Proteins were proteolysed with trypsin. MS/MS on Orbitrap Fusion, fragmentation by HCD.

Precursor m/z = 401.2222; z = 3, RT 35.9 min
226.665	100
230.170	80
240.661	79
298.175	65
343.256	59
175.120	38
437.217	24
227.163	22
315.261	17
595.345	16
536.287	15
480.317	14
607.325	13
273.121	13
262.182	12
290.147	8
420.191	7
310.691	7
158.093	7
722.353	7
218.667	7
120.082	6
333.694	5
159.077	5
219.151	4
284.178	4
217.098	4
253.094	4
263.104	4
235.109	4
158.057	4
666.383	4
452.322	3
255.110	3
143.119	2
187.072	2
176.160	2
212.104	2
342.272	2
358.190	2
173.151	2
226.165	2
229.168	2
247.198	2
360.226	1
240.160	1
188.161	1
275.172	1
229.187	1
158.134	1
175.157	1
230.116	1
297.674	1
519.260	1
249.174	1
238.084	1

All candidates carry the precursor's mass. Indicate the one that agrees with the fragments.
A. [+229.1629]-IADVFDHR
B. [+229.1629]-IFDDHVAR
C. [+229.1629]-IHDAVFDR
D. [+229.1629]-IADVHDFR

Best fit: C

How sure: high
Marked peaks:
120.082	imm F
158.093	y1-17
159.077	int. DA-28
175.120	y1
187.072	int. DA
230.170	tag ion
235.109	int. FD-28
240.661	b2^2
253.094	int. HD
263.104	int. FD
273.121	y2-17
290.147	y2
298.175	b3^2
315.261	a1
333.694	b4^2
343.256	b1
420.191	y3-17
437.217	y3
452.322	a2
480.317	b2
519.260	y4-17
536.287	y4
595.345	b3
607.325	y5
666.383	b4
722.353	y6